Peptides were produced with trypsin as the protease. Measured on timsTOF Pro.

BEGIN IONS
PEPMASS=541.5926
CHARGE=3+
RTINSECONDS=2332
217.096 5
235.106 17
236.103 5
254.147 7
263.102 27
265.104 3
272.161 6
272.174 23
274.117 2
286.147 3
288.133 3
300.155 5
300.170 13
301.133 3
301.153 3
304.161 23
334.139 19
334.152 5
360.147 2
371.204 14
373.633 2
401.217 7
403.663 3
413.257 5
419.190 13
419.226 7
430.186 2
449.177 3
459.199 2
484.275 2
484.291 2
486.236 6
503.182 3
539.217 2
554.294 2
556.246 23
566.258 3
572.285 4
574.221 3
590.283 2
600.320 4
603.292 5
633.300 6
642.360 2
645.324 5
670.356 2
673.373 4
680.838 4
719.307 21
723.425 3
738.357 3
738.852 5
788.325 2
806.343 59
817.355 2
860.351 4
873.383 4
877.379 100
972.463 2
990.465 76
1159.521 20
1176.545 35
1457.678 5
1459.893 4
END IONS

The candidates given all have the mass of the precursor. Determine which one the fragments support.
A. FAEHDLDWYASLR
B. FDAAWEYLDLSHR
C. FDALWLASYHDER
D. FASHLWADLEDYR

Best fit: C

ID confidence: 99%
Fragment annotation:
304.161 y2+
419.190 y3+
556.246 y4+
719.307 y5+
806.343 y6+
877.379 y7+
990.465 y8+
1176.545 y9+
645.324 y10++
680.838 y11++
738.357 y12++
263.102 b2+
334.139 b3+
633.300 b5+
286.147 y2-H2O+
539.217 y4-NH3+
788.325 y6-H2O+
860.351 y7-NH3+
430.186 y7-H2O++
972.463 y8-H2O+
1159.521 y9-NH3+
1457.678 y12-H2O+
235.106 a2+
272.161 internal LAS
272.174 internal LW-CO
300.155 internal DAL
300.170 internal LW
413.257 internal LWL
459.199 internal ASYH
484.291 internal ALWL
486.236 internal DALW
738.852 y12++ isotope